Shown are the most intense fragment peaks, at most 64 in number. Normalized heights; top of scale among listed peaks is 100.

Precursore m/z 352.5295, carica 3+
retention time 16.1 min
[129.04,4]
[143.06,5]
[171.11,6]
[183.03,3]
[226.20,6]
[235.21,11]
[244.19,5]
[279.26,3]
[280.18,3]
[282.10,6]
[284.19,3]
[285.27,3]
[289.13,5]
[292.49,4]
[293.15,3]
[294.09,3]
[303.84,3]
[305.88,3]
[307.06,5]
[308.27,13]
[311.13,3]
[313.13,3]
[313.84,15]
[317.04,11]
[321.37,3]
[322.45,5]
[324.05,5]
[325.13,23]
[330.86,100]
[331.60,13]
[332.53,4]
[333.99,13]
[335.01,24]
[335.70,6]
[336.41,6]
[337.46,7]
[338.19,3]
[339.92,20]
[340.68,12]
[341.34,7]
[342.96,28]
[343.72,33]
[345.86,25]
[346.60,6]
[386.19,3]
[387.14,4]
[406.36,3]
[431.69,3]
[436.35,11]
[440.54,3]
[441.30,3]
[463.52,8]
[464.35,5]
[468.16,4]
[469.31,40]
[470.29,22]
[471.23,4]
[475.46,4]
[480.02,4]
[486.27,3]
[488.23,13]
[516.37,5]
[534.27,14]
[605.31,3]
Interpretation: PSSDTVPKPK, very high, 99%
Chemical formula: C46H78N12O16 | Theoretical neutral mass: 1054.5659 Da | Explained intensity: 17% | Bonds covered: 5 of 9 | Protein: DNA topoisomerase 2-beta (TOP2B, Q02880) | Position in protein: 1499-1508 | Species: Homo sapiens | Neutral mass: 1054.567 Da | Order taken from the database: P1-S2, S3-D4, K8-K10
Fragment annotation: y4²⁺ 235.21 | b7²⁺ 342.96 | b4 387.14 | y8²⁺ 436.35 | y4 469.31 | b5 488.23

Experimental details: Sample: Homo sapiens. The sample: strain: HEK293 (protein source); material: recombinant deubiquitinated TOP2B protein, gel band; treatment: ERK2 kinase; method: nano C18 LC-MS/MS, LTQ-Orbitrap Velos Pro, CID top-10. Proteolytic enzyme: trypsin. MS2 fragmentation method: CID. Fragment masses are of low resolution, good to about 0.5 m/z.